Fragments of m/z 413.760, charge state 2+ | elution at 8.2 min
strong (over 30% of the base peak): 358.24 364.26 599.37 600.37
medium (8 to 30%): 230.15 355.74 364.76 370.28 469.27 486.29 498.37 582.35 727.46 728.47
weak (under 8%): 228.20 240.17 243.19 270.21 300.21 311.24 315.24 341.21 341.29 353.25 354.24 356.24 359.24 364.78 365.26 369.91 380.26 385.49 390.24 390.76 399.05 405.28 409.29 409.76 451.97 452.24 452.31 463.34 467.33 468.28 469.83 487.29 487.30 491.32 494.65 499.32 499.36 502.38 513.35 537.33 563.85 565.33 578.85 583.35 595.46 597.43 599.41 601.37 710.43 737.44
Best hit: VKLQKPN
Probability correct: 0.99
Could also be: none
Mods: none
Matched intensity: 56%
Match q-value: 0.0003
Specificity: one end was not made by the enzyme
Order taken from the database: P6-N7
Marked peaks: y_2 at 230.15; y_3 at 358.24; y_4 at 486.29; y_5 at 599.37; y_6 at 727.46; y_6^2+ at 364.26; b_2 at 228.20; b_3 at 341.29; b_5 at 597.43; y_5-17 at 582.35; y_6-17 at 710.43; b_4-17 at 452.31; b_4 or y_4-17 at 469.27; y_3 isotope at 359.24; y_4 isotope at 487.29; y_5-17 isotope at 583.35; y_6 isotope at 728.47

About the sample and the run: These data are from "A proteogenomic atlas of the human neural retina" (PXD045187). organism=Homo sapiens. Proteins were digested with chymotrypsin. Tandem mass spectra were obtained on timsTOF Pro 2. MS2 resolution: low (0.5 m/z tolerance).